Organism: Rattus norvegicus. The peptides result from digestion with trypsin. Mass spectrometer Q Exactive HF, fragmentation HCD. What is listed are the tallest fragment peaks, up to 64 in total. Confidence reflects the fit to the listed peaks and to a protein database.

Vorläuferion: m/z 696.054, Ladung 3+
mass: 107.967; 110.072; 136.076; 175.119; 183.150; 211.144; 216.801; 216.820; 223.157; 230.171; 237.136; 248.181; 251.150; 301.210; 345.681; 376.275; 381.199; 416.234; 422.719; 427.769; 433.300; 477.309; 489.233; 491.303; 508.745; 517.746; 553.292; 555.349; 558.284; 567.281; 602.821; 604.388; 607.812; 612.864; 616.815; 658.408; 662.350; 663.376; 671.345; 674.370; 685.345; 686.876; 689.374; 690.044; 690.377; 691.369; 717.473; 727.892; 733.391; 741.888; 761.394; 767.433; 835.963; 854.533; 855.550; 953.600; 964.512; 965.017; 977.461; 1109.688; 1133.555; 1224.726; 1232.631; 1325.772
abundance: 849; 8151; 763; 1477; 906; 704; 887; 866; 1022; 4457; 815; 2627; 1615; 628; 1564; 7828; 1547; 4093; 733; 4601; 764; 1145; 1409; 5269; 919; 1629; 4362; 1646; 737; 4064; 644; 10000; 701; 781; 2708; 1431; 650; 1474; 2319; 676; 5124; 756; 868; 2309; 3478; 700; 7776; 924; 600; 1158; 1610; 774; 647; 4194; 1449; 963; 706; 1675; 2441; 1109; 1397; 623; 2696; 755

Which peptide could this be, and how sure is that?
[TMT6plex]-ADHHATN[Deamidated]GVVHLIDK[TMT6plex], 99%

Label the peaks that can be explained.
y3 = 604.39 | imm(H) = 110.07 | y1 = 376.28 | y4 = 717.47 | y2 = 491.30 | b11++ = 685.35 | y5++ = 427.77 | intact tag = 230.17 | b3 = 553.29 | y5 = 854.53 | b2 = 416.23 | b9++ = 567.28 | prec-NH3+++ = 690.38 | b10++ = 616.82 | b10 = 1232.63 | b7 = 977.46 | prec-H2O+++ = 690.04 | y8++ = 555.35 | b8++ = 517.75 | int(HL) = 251.15 | b5 = 761.39 | b4++ = 345.68 | b5++ = 381.20 | y10++ = 663.38 | b7++ = 489.23 | b9 = 1133.56 | b12++ = 741.89 | y6++ = 477.31 | y8 = 1109.69 | int(HL-CO) = 223.16 | y6 = 953.60 | b8-H2O++ = 508.75 | int(VH) = 237.14 | y9++ = 612.86 | y12++ = 767.43 | y10 = 1325.77 | b9-H2O++ = 558.28 | b6-H2O++ = 422.72 | b10-H2O++ = 607.81 | y13++ = 835.96 | b1 = 301.21 | y9 = 1224.73 | a5 = 733.39

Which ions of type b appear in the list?
b1, b2, b3, b4, b5, b7, b8, b9, b10, b11 and b12.

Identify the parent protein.
Transforming growth factor-beta-induced protein ig-h3 (Tgfbi, D4A8G5), residues 220 to 234.

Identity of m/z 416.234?
The signal at m/z 416.234 is annotated b2: the first 2 residues (AD), charge 1+.

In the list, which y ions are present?
y1, y2, y3, y4, y5, y6, y8, y9, y10, y12 and y13.